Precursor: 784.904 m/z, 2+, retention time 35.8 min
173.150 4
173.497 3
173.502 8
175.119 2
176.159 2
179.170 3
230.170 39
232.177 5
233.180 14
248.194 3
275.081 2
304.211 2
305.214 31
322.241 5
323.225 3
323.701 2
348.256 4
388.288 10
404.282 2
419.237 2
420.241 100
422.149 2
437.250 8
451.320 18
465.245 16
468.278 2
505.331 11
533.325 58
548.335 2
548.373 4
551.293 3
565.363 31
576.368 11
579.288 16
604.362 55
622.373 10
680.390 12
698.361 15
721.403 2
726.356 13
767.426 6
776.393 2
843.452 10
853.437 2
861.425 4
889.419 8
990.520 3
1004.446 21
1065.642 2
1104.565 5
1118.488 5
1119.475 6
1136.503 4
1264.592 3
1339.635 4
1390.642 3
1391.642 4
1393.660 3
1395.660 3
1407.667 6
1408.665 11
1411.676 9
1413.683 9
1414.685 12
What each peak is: 451.320 y_1+, 565.363 y_2+, 680.390 y_3+, 843.452 y_4+, 990.520 y_5+, 1104.565 y_6+, 465.245 b_1+, 579.288 b_2+, 726.356 b_3+, 889.419 b_4+, 1004.446 b_5+, 1118.488 b_6+, 548.335 y_2-NH3+, 437.250 a_1+, 551.293 a_2+, 698.361 a_3+, 861.425 a_4+, 776.393 p-NH3++, 305.214 intact tag
Suggested sequence: [TMTpro]-C[Carbamidomethyl]NFYDNK[TMTpro]
Estimated confidence: secure, 99%
Modified residues: a TMTpro tag on the N-terminus, carbamidomethylation on C1 and a TMTpro tag on K7
Formula: C57[13C]14H107N13[15N]4O20S
Intensity explained: 33%
Bond coverage: 6 of 6

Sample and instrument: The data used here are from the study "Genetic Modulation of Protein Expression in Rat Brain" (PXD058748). In terms of species, the sample is from Rattus norvegicus. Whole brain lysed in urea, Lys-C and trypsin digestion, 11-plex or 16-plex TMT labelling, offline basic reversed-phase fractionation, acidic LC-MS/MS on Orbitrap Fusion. Sample details: material: whole brain. enzyme=trypsin. Mass spectrometer Orbitrap Fusion, fragmentation HCD.